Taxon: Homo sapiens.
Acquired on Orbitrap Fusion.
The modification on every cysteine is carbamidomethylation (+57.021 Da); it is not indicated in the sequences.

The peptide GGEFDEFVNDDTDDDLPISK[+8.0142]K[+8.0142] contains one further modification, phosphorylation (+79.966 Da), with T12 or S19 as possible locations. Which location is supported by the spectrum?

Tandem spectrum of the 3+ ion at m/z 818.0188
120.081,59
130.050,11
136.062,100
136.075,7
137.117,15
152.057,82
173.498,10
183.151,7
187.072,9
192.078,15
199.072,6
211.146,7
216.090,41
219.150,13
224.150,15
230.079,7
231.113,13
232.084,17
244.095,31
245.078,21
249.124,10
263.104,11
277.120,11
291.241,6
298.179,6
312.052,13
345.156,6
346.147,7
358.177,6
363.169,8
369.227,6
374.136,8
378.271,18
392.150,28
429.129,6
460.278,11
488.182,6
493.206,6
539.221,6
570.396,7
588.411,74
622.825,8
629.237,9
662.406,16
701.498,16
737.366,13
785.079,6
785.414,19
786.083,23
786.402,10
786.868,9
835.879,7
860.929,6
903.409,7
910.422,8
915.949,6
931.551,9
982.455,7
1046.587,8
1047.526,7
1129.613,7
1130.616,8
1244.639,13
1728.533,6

Modified at T12: GGEFDEFVNDDT[+79.9663]DDDLPISK[+8.0142]K[+8.0142]. It is T12, and not S19, that fits y3 at 378.271, y5 at 588.411 and y6 at 701.498.

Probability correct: 99%
Fragment assignments: 291.241 -> y2, 378.271 -> y3, 588.411 -> y5, 701.498 -> y6, 931.551 -> y8, 1046.587 -> y9, 835.879 -> y14²⁺, 244.095 -> b3, 137.117 -> y1-H2O, 570.396 -> y5-H2O, 1129.613 -> y10-H3PO4, 1244.639 -> y11-H3PO4, 622.825 -> y11-H3PO4²⁺, 737.366 -> y13-H3PO4²⁺, 982.455 -> y17-H3PO4²⁺, 488.182 -> b5-H2O, 298.179 -> int(PIS), 374.136 -> int(EFD-H2O), 392.150 -> int(EFD), 539.221 -> int(FDEF), 120.081 -> Imm-F, 1130.616 -> y10-H3PO4 iso1